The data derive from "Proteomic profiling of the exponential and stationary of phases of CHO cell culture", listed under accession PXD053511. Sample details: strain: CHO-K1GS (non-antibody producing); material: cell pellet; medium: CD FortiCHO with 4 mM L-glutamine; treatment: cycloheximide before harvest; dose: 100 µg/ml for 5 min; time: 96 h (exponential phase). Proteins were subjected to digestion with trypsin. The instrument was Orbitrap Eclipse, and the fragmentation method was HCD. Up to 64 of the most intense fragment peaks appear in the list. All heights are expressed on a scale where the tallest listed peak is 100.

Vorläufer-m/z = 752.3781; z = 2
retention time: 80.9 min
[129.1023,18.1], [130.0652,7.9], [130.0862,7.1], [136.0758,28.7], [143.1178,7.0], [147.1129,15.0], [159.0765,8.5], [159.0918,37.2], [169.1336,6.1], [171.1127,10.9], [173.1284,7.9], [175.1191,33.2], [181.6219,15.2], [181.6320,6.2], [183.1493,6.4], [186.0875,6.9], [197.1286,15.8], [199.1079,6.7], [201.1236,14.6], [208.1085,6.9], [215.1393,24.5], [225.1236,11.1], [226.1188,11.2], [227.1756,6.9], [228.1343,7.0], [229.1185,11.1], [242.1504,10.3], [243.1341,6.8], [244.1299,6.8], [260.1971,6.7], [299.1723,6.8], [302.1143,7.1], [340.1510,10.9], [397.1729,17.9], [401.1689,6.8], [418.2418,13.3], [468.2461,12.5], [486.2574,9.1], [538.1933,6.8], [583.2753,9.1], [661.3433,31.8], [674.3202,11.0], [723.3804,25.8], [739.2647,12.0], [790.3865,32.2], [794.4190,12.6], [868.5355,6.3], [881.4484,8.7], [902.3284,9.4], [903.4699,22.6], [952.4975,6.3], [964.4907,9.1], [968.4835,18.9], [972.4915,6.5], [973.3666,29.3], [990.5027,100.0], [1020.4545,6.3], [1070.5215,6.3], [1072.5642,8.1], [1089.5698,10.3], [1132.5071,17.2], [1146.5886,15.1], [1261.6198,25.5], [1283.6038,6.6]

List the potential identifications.
1) ELDGVSLEGWGSVR	confident, 99%

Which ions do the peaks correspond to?
175.1191 = y1, 418.2418 = y4, 661.3433 = y6, 790.3865 = y7, 903.4699 = y8, 990.5027 = y9, 1089.5698 = y10, 1146.5886 = y11, 1261.6198 = y12, 243.1341 = b2, 972.4915 = y9-H2O, 225.1236 = b2-H2O, 340.1510 = b3-H2O, 397.1729 = b4-H2O, 583.2753 = b6-H2O, 215.1393 = a2, 173.1284 = SL-CO internal, 201.1236 = SL internal, 226.1188 = GVS-H2O internal, 229.1185 = LD internal, 244.1299 = GVS internal, 159.0918 = imm. W